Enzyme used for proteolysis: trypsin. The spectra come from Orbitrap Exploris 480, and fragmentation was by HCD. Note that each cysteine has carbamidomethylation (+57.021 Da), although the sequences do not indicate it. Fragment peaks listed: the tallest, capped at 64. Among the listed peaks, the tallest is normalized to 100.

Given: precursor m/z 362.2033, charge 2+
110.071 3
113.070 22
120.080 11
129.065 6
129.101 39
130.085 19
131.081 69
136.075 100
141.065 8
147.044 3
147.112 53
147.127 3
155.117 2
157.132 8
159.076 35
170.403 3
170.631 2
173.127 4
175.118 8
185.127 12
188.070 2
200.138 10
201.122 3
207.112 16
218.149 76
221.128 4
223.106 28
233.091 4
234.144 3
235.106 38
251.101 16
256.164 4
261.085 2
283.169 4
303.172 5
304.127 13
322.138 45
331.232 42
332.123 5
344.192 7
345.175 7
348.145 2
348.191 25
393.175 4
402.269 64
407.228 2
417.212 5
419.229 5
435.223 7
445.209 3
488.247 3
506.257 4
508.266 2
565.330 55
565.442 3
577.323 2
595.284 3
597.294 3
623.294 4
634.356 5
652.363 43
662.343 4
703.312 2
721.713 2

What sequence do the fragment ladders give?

The neutral mass of the precursor (m/z 362.2033, 2+) is 722.392 Da.

The y series goes from the C-terminus, and its starting value is water plus a proton (19.018):
y1 147.112: +128.094 = K
y2 218.149: +71.037 = A
y3 331.232: +113.083 = L/I
y4 402.269: +71.037 = A
y5 565.330: +163.061 = Y
y6 652.363: +87.033 = S
What remains between the final y ion and the whole peptide (MH+)? 71.04 = A

b ladder, starting at 1.007 for a proton, read from the N-terminus:
b2 159.076: +158.069 = a gap that may be A + S, or G + T (this step gives no order)
b3 322.138: +163.062 = Y
b4 393.175: +71.037 = A
b5 506.257: +113.082 = L/I
Remaining mass between the last b ion and MH+ - H2O: 199.13 = a gap that may be A + K (this step gives no order)

The peptide in the match is ASYALAK, at 722.396 Da by calculation. The steps do not tell L from I, so the letters chosen there are not shown by the ladders.

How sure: almost certain
Fragment assignments: 136.075 = immonium Y, 218.149 = y2, 131.081 = a2, 402.269 = y4, 565.330 = y5, 147.112 = y1, 322.138 = b3, 652.363 = y6, 331.232 = y3, 129.101 = y1-H2O, 235.106 = int. YA, 159.076 = b2, 223.106 = int. SY-CO, 348.191 = int. YAL, 130.085 = y1-NH3, 251.101 = int. SY, 207.112 = int. YA-CO, 304.127 = b3-H2O, 185.127 = int. AL, 200.138 = y2-H2O, 157.132 = int. AL-CO, 141.065 = b2-H2O, 435.223 = int. SYAL, 419.229 = int. YALA, 634.356 = y6-H2O, 233.091 = int. SY-H2O, 256.164 = int. ALA, 393.175 = b4, 506.257 = b5, 283.169 = y5++, 201.122 = y2-NH3, 488.247 = b5-H2O